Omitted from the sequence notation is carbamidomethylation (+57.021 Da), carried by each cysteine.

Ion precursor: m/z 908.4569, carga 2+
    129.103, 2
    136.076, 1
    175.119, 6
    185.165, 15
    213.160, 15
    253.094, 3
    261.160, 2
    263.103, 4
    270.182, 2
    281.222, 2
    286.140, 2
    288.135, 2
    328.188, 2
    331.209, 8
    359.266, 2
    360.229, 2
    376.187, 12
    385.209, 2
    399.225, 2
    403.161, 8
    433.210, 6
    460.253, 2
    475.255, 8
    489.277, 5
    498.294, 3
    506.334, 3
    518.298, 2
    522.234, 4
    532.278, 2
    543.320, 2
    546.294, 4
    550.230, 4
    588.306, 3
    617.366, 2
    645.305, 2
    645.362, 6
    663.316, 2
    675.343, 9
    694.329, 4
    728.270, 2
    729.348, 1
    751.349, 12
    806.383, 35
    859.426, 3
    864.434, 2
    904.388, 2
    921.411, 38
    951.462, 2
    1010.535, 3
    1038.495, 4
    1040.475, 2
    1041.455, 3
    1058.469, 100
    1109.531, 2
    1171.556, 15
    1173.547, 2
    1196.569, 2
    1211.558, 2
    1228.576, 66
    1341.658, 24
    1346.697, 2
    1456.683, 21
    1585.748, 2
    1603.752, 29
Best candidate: VLFDLGIHDMSQEGVR (very high, 99%)
PTMs: none; Elemental formula: C79H126N22O25S; Observed mass: 1814.899 Da; Residues the ladder does not order: V1-L2, G14-V15
Peak identities:
175.119 → y1
185.165 → a2
213.160 → b2
253.094 → int HD
261.160 → int LF
263.103 → int FD
286.140 → int DLG
331.209 → y3
360.229 → b3
376.187 → int LFD
399.225 → int DLGI
433.210 → int FDLG
460.253 → y4
475.255 → b4
588.306 → y5
617.366 → a6
645.362 → b6
675.343 → y6
806.383 → y7
904.388 → y8-17
921.411 → y8
1010.535 → b9
1058.469 → y9
1171.556 → y10
1211.558 → y11-17
1228.576 → y11
1341.658 → y12
1456.683 → y13
1585.748 → y14-18
1603.752 → y14

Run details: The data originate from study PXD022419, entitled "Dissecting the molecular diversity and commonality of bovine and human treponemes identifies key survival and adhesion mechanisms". Conditions of this sample: organism: Treponema phagedenis; material: cell pellet. The peptides result from digestion with trypsin. Spectra from Q Exactive.